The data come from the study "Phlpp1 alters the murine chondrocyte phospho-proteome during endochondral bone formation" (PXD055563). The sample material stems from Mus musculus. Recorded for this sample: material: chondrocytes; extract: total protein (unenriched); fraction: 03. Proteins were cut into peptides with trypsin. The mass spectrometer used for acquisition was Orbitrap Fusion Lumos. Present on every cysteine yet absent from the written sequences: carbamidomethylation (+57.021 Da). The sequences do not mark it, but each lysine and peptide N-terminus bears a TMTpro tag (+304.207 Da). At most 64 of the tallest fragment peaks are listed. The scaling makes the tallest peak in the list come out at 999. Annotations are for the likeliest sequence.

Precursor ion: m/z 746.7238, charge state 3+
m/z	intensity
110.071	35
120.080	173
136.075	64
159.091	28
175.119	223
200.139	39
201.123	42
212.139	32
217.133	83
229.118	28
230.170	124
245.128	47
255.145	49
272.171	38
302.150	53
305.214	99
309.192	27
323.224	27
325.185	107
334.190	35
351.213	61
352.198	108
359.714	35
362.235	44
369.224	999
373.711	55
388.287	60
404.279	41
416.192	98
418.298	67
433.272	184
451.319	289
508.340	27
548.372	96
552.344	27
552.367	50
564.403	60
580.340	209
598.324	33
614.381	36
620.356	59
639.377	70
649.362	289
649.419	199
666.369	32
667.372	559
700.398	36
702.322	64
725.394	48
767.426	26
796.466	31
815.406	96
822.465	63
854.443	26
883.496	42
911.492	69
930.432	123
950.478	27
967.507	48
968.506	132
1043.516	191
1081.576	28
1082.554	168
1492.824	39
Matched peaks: 369.224 = y3 | 667.372 = b4 | 649.362 = b4-H2O | 175.119 = y1 | 580.340 = b3 | 1043.516 = y9 | 433.272 = b2 | 120.080 = F immonium | 1082.554 = b8 | 968.506 = b7 | 930.432 = y8 | 352.198 = y3-NH3 | 305.214 = cleaved tag | 416.192 = int(PFGN) | 815.406 = y7 | 217.133 = int(PF-CO) | 639.377 = a4 | 911.492 = b6 | 702.322 = y6 | 351.213 = y3-H2O | 302.150 = int(PFG) | 255.145 = y2-NH3 | 245.128 = int(PF) | 362.235 = b1 | 883.496 = a6 | 201.123 = int(LS) | 272.171 = y2 | 229.118 = int(ID) | 552.344 = a3
Best hit: GAFSPFGNIIDLSMDPPR
Confidence: very high
PTMs: only the fixed ones
Calculated mass: 2237.1475 Da
Precursor error: +0.9 ppm
Matched intensity: 68%
Bonds covered: 14 of 17
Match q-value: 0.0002
Taxon: Mus musculus
Observed mass: 2237.150 Da